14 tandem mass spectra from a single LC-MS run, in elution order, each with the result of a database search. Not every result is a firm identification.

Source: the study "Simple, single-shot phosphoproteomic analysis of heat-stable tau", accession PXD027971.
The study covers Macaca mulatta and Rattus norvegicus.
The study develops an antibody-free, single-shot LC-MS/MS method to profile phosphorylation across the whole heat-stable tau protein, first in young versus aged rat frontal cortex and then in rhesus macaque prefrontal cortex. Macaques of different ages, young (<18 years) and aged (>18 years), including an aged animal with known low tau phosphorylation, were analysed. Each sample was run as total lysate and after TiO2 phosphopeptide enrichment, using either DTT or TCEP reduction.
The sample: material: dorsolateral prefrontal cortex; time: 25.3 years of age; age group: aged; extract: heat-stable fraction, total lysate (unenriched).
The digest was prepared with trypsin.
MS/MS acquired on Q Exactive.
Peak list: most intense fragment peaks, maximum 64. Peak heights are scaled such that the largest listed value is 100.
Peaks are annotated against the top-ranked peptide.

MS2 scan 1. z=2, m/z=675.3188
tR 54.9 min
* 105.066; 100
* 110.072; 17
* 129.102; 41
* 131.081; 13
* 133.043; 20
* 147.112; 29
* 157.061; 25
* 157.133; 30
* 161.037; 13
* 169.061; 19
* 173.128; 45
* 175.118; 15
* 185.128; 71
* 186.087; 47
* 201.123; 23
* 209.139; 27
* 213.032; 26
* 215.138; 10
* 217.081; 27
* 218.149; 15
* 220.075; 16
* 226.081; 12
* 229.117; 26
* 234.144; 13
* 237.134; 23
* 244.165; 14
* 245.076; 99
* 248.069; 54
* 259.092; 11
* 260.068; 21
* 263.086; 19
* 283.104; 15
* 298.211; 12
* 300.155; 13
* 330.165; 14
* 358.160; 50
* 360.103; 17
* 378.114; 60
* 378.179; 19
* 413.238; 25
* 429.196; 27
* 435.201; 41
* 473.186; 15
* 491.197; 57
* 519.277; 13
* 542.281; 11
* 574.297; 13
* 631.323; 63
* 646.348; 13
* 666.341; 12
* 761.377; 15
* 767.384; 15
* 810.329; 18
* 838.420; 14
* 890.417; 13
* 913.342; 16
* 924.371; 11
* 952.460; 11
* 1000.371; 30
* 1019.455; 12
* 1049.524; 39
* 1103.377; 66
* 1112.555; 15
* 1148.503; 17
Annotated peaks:
173.128: a2
175.118: y1
201.123: b2
330.165: b3
646.348: y5
761.377: y6
890.417: y7
1019.455: y8
1148.503: y9
Top candidate: SLEEEDQETLR selected as M+1
Estimated confidence: probable
Theoretical neutral mass: 1347.6154 Da
Share of listed intensity explained: 10%
Taxon: Macaca mulatta
Order taken from the database: S1-L2, Q7-L10

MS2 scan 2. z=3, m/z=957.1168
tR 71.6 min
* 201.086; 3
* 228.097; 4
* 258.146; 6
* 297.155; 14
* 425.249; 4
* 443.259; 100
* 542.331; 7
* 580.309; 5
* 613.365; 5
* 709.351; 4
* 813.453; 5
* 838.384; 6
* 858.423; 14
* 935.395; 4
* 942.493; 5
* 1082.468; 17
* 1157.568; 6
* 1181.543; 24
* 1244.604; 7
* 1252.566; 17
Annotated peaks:
201.086: int(EA)
258.146: y2-17
297.155: int(PAQ)
425.249: y4-18
443.259: y4
542.331: y5
580.309: b5
613.365: y6
709.351: b6
813.453: y8
838.384: b7
935.395: b8-18
942.493: y9
1082.468: b9
1157.568: y12
1181.543: b10
1244.604: y13
1252.566: b11
Top candidate: TVEIHEEN[+0.9840]EVASGTQSGGTEAEAVPAQK
Estimated confidence: probable
Theoretical neutral mass: 2868.3261 Da
Mass error: +0.9 ppm
Share of listed intensity explained: 93%
Order taken from the database: T1-H5, N8-E9, S12-Q15, G17-T19, A21-E22, P25-K28

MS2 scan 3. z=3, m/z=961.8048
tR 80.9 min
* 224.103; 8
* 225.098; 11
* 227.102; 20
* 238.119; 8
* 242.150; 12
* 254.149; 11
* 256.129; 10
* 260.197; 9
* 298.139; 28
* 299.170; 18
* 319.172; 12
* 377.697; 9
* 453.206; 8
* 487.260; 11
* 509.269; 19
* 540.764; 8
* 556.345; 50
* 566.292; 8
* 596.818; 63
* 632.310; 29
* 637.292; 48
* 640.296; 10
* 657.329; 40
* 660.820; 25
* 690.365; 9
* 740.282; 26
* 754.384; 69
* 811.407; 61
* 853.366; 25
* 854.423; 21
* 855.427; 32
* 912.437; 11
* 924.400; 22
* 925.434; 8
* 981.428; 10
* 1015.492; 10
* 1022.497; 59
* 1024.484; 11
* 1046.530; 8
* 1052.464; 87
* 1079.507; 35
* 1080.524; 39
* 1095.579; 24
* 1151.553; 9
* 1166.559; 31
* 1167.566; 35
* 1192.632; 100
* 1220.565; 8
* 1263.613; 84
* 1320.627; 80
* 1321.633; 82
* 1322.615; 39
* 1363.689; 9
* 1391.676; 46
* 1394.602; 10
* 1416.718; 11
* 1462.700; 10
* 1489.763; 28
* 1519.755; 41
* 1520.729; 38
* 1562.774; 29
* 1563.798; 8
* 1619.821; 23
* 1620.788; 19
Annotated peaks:
225.098: b2
238.119: int(PAS-18)
242.150: int(IAG)
256.129: int(PAS)
260.197: y2
298.139: int(PEA)
453.206: b4
556.345: y5
596.818: y11^2
637.292: int(PPAQQD)
740.282: b7
853.366: b8
924.400: b9
981.428: b10
1052.464: b11
1095.579: y10
1192.632: y11
1220.565: b13
1321.633: y27-17^2
1394.602: b15
1489.763: y14
Top candidate: SHVEDGDIAGAPASSPEAPPAQQDPAQLK
Estimated confidence: probable
Theoretical neutral mass: 2882.3682 Da
Mass error: +8.4 ppm
Share of listed intensity explained: 37%
Taxon: Macaca mulatta
Order taken from the database: S1-H2, V3-E4, D5-D7, P12-A13, P16-A18, P20-D24, P25-Q27, L28-K29

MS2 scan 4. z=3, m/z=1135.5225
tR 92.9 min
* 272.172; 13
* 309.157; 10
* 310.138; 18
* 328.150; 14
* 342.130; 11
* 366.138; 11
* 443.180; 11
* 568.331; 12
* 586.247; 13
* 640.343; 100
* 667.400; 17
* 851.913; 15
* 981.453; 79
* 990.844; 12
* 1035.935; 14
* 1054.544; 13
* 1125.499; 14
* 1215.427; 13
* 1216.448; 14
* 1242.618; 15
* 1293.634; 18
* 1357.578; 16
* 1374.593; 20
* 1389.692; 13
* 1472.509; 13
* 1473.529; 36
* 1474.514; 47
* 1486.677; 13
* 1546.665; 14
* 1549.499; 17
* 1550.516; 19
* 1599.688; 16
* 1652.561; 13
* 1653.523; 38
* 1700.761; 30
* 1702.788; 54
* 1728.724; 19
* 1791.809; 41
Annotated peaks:
568.331: y4
667.400: y5
851.913: y15^2
1054.544: y9
1242.618: y11
1357.578: b13-17
1374.593: b13
1389.692: y12
1700.761: b16
Top candidate: TNSDSALHQSTMTPTQPESFTSGSQDVHQKR selected as M+2
Estimated confidence: uncertain
Next best: TN[+0.9840]SDSALHQSTMTPTQPESFTSGSQDVHQKR selected as M+1 (outside chance); TNSDSALHQSTMTPTQ[+0.9840]PESFTSGSQDVHQKR selected as M+1 (outside chance)

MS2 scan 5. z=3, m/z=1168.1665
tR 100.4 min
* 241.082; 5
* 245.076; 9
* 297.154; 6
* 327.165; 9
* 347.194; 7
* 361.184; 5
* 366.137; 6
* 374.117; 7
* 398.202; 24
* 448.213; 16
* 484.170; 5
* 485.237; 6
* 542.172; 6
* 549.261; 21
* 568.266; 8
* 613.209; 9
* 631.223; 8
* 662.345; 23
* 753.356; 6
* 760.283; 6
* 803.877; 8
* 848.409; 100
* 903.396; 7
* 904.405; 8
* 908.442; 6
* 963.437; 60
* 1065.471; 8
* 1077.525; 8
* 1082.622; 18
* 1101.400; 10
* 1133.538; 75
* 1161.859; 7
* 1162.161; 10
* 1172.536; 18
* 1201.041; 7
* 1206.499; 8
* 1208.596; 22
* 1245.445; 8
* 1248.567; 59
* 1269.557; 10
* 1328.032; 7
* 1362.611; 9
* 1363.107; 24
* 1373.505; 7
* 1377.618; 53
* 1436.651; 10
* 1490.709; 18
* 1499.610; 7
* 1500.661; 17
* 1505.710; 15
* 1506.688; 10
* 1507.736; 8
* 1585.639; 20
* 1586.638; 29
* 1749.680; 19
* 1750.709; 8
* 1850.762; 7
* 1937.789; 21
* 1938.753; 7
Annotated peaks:
245.076: b2
361.184: y3
374.117: b3
448.213: y4
542.172: b5-18
549.261: y5
613.209: b6-18
631.223: b6
662.345: y6
760.283: b7-18
848.409: y8
963.437: y9
1101.400: b10
1133.538: y11
1245.445: b12
1373.505: b13
Top candidate: EDEEGAFGEHGSQGTYSNTKENGIN[+0.9840]GELTSADR selected as M+2
Estimated confidence: probable
Theoretical neutral mass: 3499.4884 Da
Share of listed intensity explained: 39%
Order taken from the database: E1-D2, E4-A6, F7-H10, G11-S12, G14-N22, G23-I24, G26-E27, A31-R33

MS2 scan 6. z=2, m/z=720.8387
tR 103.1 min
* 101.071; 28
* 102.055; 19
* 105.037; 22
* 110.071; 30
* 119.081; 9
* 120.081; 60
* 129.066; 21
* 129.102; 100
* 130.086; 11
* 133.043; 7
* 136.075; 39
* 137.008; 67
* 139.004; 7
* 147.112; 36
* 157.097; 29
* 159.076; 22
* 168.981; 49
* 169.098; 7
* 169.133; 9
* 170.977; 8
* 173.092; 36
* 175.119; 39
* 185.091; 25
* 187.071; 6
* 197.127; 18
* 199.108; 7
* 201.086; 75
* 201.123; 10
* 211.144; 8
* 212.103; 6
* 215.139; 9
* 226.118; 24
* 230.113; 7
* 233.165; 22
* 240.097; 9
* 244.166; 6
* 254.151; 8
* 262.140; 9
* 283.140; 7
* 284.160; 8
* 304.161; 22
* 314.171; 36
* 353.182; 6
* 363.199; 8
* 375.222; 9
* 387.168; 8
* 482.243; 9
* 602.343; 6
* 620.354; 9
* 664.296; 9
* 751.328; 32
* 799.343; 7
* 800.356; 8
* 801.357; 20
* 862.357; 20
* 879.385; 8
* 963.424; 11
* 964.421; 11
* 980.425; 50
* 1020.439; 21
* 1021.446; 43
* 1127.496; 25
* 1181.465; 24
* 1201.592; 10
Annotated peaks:
101.071: imm. Q
102.055: imm. E
120.081: imm. F
129.102: y1-18
130.086: y1-17
147.112: y1
173.092: a2
201.086: b2
262.140: y2
314.171: b3
375.222: y3
664.296: y6
751.328: y7
862.357: y8-17
879.385: y8
980.425: y9
1127.496: y10
Top candidate: AELFTQSCADLDK
Estimated confidence: secure
Theoretical neutral mass: 1439.6602 Da
Mass error: +1.8 ppm
Share of listed intensity explained: 42%
Order taken from the database: A1-E2, C8-D10

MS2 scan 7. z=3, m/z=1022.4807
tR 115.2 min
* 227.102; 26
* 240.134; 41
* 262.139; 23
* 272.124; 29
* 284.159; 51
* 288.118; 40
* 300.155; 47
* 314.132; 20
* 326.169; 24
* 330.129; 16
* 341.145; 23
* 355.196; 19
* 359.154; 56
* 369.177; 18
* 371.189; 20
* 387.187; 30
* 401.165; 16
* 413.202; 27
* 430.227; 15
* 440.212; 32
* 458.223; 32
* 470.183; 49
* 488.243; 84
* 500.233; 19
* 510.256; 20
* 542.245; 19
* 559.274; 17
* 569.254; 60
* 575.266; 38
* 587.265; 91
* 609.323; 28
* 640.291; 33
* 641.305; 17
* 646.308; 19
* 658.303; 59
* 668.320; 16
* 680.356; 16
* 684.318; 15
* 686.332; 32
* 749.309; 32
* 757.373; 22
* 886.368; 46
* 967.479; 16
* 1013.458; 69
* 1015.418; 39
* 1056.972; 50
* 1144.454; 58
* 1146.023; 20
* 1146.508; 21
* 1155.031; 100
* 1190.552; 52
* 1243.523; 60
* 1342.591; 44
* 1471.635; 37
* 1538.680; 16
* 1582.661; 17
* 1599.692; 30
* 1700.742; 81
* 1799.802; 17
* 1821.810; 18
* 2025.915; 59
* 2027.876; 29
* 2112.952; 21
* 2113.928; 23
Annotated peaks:
227.102: int(PE)
240.134: b3-18
262.139: y2
272.124: int(AEA)
284.159: int(PVS)
288.118: int(SAE)
300.155: int(AEV)
314.132: int(SPE)
326.169: int(PEV)
330.129: int(EAE)
341.145: int(TQE-18)
355.196: int(APVS)
359.154: int(TQE)
369.177: b4-18
371.189: int(AEVA)
387.187: b4
401.165: int(AEAE)
413.202: int(VSPE)
430.227: a5
440.212: b5-18
458.223: b5
510.256: int(PVSPE)
559.274: a6
569.254: b6-18
575.266: y5
587.265: b6
609.323: int(PVSPEV)
646.308: y6
668.320: b7-18
684.318: int(PEVTQE)
686.332: b7
749.309: y7
757.373: b8
886.368: y8
1013.458: y18^2
1015.418: y9
1056.972: y19^2
1144.454: y10
1146.023: y21-18^2
1146.508: y21-17^2
1155.031: y21^2
1190.552: y22^2
1243.523: y11
1342.591: y12
1471.635: y13
1582.661: y14-17
1599.692: y14
1700.742: y15
1799.802: y16
2025.915: y18
2112.952: y19
Top candidate: VSAEAEVAPVSPEVTQEVVEEHCASPEDK
Estimated confidence: secure
Theoretical neutral mass: 3064.4183 Da
Mass error: +0.6 ppm
Share of listed intensity explained: 82%
Order taken from the database: V1-E4, P9-V10, P12-E13, S25-E27, D28-K29

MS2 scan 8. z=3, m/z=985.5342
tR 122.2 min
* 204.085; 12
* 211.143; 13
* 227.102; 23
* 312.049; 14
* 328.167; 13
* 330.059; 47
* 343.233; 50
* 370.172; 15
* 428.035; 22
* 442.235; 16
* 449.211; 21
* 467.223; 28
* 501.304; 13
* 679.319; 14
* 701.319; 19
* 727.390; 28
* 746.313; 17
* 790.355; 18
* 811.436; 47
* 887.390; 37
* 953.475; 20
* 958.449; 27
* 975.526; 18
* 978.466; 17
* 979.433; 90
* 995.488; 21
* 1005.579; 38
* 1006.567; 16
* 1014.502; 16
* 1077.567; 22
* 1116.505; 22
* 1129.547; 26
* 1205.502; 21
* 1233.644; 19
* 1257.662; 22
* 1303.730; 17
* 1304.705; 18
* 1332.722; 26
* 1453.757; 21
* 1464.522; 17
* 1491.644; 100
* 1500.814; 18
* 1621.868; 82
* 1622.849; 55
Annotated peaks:
211.143: b2
328.167: int(VPM)
343.233: y3
501.304: y5
727.390: y14^2
811.436: y16^2
1005.579: b9
1129.547: y11
1233.644: b11
1257.662: y12
1332.722: b12
1453.757: y14
1500.814: b14
1621.868: y16
Top candidate: IPEPVKNQVPMVPAPVKDEGPMVSAPVK selected as M+1
Estimated confidence: probable
Theoretical neutral mass: 2952.5817 Da
Share of listed intensity explained: 34%
Order taken from the database: I1-P2, E3-V9, P10-M11, P13-A14, P15-V16, D18-V23, S24-A25, P26-K28

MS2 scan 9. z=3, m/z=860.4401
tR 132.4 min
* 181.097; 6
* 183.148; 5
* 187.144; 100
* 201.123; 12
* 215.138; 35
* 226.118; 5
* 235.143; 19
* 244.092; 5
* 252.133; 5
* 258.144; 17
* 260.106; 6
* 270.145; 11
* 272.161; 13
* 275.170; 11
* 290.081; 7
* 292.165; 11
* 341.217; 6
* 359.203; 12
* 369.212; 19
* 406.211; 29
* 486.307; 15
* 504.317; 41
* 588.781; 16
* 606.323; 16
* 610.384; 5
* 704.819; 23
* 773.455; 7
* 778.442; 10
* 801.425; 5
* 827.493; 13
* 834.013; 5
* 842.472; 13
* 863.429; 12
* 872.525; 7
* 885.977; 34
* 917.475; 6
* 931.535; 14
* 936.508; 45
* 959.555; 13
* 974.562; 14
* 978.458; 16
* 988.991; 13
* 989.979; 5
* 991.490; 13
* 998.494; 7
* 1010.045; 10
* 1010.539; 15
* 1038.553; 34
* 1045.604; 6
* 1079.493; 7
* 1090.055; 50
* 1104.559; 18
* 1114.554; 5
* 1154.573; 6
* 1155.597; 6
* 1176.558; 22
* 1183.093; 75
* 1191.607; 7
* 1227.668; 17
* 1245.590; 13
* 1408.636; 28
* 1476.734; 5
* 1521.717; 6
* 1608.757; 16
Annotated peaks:
187.144: a2
201.123: int(TV)
215.138: b2
226.118: int(PQ)
252.133: int(PAT-18)
258.144: int(TVG)
270.145: int(PAT)
272.161: b3
290.081: int(GEC)
341.217: int(VGLA)
369.212: int(PATV)
778.442: y15^2
842.472: y16^2
885.977: y17^2
931.535: y9
936.508: y18^2
1010.045: y19^2
1010.539: y19^2 M+1
1038.553: y20^2
1090.055: y21^2
1154.573: y22^2
1183.093: y23^2
1227.668: y12
Top candidate: TLGECGFTSQTARPQAPATVGLAFR
Estimated confidence: probable
Theoretical neutral mass: 2578.2962 Da
Mass error: +0.9 ppm
Share of listed intensity explained: 53%
Order taken from the database: T1-L2, T11-R13, P14-A16, P17-R25

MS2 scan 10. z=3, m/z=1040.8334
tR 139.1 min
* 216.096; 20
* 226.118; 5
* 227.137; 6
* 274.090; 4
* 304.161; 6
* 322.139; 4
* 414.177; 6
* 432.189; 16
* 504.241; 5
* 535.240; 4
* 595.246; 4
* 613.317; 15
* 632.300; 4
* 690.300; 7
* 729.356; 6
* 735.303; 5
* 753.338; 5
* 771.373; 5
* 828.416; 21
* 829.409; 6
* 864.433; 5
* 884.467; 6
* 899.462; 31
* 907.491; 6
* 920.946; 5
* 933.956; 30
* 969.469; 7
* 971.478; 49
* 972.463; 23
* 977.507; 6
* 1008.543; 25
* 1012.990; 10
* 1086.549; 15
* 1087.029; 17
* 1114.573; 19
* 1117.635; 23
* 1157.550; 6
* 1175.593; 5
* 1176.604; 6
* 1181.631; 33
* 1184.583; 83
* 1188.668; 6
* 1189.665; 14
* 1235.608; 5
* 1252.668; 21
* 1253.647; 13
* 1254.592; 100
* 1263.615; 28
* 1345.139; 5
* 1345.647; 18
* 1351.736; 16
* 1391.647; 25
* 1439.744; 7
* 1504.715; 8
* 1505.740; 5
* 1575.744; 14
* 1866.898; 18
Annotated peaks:
216.096: int(SQ)
226.118: int(APG)
304.161: y2
322.139: int(YGT)
414.177: b4-18
432.189: b4
504.241: y4
595.246: b5
613.317: int(PGHALH)
690.300: y6
735.303: b7-18
753.338: b7
933.956: b18^2
969.469: y19^2
971.478: y9
1012.990: y20^2
1086.549: y21^2
1157.550: y11
1175.593: y23-18^2
1184.583: y23^2
1235.608: b25-18^2
1254.592: b12
1263.615: y25^2
1345.139: y26^2
1391.647: y13
1504.715: y14
1866.898: b18
Top candidate: LCSQYGTPVFSAPGHALHPGEPALGEAEER
Estimated confidence: secure
Theoretical neutral mass: 3119.4771 Da
Mass error: +0.4 ppm
Share of listed intensity explained: 57%
Order taken from the database: L1-Q4, G6-T7, P8-V9, P13-A16, G20-E21, P22-L24, G25-E26, A27-E28, E29-R30

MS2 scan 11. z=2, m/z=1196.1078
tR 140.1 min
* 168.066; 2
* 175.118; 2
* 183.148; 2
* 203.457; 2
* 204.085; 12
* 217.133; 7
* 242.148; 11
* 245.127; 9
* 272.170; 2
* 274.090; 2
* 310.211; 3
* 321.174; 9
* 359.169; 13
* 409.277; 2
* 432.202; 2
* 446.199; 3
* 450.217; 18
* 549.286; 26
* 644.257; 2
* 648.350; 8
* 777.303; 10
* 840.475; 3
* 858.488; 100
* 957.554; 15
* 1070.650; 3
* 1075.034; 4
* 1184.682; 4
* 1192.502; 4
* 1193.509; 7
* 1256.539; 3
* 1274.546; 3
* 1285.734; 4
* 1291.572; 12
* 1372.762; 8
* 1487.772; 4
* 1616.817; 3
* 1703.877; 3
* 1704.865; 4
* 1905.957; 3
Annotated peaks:
217.133: int(PF-28)
242.148: b2
245.127: int(PF)
310.211: int(LVP)
321.174: y3
359.169: int(PFN)
409.277: int(VPLV)
432.202: y4-18
446.199: int(PFNS)
450.217: y4
549.286: y5
648.350: y6
840.475: y8-18
858.488: y8
957.554: y9
1070.650: y10
1075.034: y20^2
1184.682: y11
1285.734: y12
1372.762: y13
1487.772: y14
1616.817: y15
1703.877: y16
Top candidate: LQPFNSSEDSTNLVPLVVESSK selected as M+1
Estimated confidence: secure
Theoretical neutral mass: 2389.2013 Da
Share of listed intensity explained: 78%
Taxon: Macaca mulatta
Order taken from the database: L1-Q2, P3-S6, P15-L16, S20-K22

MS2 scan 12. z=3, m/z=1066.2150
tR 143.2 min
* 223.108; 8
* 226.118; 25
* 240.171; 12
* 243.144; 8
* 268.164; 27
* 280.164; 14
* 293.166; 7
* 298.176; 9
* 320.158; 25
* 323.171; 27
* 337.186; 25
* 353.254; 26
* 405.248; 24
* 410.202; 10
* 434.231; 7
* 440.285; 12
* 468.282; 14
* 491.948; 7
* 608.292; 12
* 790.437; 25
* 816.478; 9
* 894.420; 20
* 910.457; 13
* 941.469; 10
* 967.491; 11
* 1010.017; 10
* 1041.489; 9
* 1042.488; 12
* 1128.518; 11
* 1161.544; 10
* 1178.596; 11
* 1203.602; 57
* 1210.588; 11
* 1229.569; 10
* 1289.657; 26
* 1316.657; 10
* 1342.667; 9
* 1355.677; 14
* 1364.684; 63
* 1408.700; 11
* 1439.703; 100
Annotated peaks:
226.118: int(PQ)
240.171: a3
243.144: int(NK)
268.164: b3
280.164: int(PIS-18)
298.176: int(PIS)
323.171: int(PPQ)
410.202: y9-18^2
434.231: y4
440.285: a5
468.282: b5
608.292: y6
790.437: b8
894.420: y10
1041.489: y11
1042.488: y11 M+1
1128.518: y12
1203.602: y24^2
1229.569: y13
1342.667: y14
1355.677: y27-18^2
1364.684: y27^2
1439.703: y15
Top candidate: LGPISPPQPPSVSAWNKPLTSFGSAASSEGTK selected as M+1
Estimated confidence: probable
Theoretical neutral mass: 3194.6248 Da
Share of listed intensity explained: 67%
Order taken from the database: L1-P3, I4-S5, P6-Q8, P9-K17, G23-A26, E29-K32

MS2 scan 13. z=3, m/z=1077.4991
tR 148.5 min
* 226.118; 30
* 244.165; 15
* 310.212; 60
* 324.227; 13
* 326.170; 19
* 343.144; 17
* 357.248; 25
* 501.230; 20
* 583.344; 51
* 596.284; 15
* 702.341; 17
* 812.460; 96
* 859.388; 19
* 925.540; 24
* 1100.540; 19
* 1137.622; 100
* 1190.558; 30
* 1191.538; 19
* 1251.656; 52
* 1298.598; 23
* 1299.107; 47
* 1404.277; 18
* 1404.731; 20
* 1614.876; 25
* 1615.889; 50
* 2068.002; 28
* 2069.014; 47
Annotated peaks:
326.170: int(PDL)
343.144: int(PMN)
812.460: y7
925.540: y8
1137.622: y10
1251.656: y11
1298.598: y21^2
1299.107: y21^2 M+1
2068.002: y17
2069.014: y17 M+1
Top candidate: STSGP[+15.9949]GMPMNWPQFEEWNPDLPHTTTKK selected as M+1
Estimated confidence: uncertain
Next best: STSGPGM[+15.9949]PMNWPQFEEWNPDLPHTTTKK selected as M+1 (outside chance)

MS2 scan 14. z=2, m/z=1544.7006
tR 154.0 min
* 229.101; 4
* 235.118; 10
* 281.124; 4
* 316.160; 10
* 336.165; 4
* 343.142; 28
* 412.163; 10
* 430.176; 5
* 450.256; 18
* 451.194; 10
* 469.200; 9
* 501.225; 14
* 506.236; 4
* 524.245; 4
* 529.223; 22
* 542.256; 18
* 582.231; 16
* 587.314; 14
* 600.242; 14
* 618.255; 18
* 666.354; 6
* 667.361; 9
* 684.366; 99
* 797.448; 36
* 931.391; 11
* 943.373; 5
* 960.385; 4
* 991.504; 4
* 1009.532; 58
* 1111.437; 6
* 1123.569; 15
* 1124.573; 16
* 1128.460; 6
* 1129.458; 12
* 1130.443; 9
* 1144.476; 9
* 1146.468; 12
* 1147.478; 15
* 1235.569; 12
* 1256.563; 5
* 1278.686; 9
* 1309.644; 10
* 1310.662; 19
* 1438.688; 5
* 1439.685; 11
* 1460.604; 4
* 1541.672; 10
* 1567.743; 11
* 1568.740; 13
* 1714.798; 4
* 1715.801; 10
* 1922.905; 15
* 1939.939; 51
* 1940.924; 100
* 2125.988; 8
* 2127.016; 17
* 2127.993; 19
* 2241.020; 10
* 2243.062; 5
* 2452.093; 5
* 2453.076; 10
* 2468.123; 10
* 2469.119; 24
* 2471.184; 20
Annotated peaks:
229.101: int(MP)
235.118: int(PH)
336.165: int(PHT)
343.142: int(PMN)
450.256: y4
469.200: b6-18
529.223: int(PMNW)
587.314: y5
600.242: b7-18
618.255: b7
666.354: y6-18
667.361: y6-18 M+1
684.366: y6
797.448: y7
943.373: b10-17
960.385: b10
991.504: y9-18
1009.532: y9
1123.569: y10
1124.573: y10 M+1
1128.460: b11-18
1129.458: b11-18 M+1
1146.468: b11
1147.478: b11 M+1
1309.644: y11
1438.688: y12
1439.685: y12 M+1
1567.743: y13
1568.740: y13 M+1
1714.798: y14
1715.801: y14 M+1
1922.905: y16-17
1939.939: y16
2125.988: y17
2468.123: y20
2469.119: y20 M+1
Top candidate: STSGPGMPMNWPQFEEWNPDLPHTTTK selected as M+3
Estimated confidence: secure
Theoretical neutral mass: 3084.3746 Da
Share of listed intensity explained: 62%
Taxon: Macaca mulatta
Order taken from the database: S1-M7, P8-N10, P12-Q13, P19-D20, T24-K27